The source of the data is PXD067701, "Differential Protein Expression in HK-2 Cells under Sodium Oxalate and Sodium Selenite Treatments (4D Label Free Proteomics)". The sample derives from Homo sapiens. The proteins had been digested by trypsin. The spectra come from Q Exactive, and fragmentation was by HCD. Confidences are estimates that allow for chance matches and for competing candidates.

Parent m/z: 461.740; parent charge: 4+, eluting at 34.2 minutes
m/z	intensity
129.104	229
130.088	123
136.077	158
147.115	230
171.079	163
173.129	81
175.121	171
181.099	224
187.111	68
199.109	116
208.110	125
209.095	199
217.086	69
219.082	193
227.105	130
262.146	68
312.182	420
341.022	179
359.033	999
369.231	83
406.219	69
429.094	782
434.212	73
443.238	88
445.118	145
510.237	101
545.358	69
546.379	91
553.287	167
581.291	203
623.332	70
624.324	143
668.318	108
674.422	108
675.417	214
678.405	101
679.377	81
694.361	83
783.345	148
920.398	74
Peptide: QPPEFLLVHDSGPDHR - firm
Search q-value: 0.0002
Species: Homo sapiens
Order taken from the database: Q1-F5, G12-D14
Labelled peaks:
y1 175.121
b2-H2O 208.110
b2-NH3 209.095
y2 312.182
b4-H2O 434.212
y9++ 510.237
y5 581.291
y11++ 623.332
y6 668.318
b6-H2O 694.361
y7 783.345
y8 920.398